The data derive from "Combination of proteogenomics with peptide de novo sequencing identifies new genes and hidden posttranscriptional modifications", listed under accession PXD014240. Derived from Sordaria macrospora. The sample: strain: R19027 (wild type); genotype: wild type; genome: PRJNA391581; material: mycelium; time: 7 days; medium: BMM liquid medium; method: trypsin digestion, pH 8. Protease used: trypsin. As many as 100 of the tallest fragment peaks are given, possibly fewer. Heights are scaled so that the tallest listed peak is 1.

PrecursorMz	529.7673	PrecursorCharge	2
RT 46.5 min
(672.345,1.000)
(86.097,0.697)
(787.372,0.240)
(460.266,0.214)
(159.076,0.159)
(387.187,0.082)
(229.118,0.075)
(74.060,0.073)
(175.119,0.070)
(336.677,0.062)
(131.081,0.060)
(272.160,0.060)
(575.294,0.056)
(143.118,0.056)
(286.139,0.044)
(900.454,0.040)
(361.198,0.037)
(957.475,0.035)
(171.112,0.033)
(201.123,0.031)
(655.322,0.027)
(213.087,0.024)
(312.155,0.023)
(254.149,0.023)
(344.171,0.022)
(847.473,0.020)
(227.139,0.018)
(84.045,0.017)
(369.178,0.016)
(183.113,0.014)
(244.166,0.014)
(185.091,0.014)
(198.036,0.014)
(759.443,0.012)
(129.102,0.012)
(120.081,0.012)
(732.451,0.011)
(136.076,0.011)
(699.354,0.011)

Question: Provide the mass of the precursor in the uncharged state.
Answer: 1057.520 Da, i.e. (m/z − 1.00728) × 2.

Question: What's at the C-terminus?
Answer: It is arginine (R).

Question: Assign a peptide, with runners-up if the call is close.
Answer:
  TGIDPDVWR (99%)

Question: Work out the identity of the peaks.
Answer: 175.119 [y1] | 361.198 [y2] | 460.266 [y3] | 575.294 [y4] | 672.345 [y5] | 336.677 [y5^2+] | 787.372 [y6] | 900.454 [y7] | 957.475 [y8] | 159.076 [b2] | 272.160 [b3] | 387.187 [b4] | 344.171 [y2-NH3] | 655.322 [y5-NH3] | 254.149 [b3-H2O] | 369.178 [b4-H2O] | 74.060 [a1] | 131.081 [a2] | 244.166 [a3] | 143.118 [internal GI-CO] | 171.112 [internal GI] | 185.091 [internal DP-CO] | 201.123 [internal ID-CO] | 213.087 [internal DP] | 229.118 [internal ID] | 286.139 [internal GID] | 312.155 [internal PDV] | 86.097 [immonium L/I]

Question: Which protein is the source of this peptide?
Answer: methionine--tRNA ligase (SMACR_05195, A0A8S8ZUZ7), residues 391 to 399.

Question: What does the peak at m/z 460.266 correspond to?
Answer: m/z 460.266 is y3: the last 3 residues (VWR), charge 1+.

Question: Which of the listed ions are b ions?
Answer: b2, b3 and b4.

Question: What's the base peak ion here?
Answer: m/z 672.345 = y5; the last 5 residues (PDVWR), charge 1+.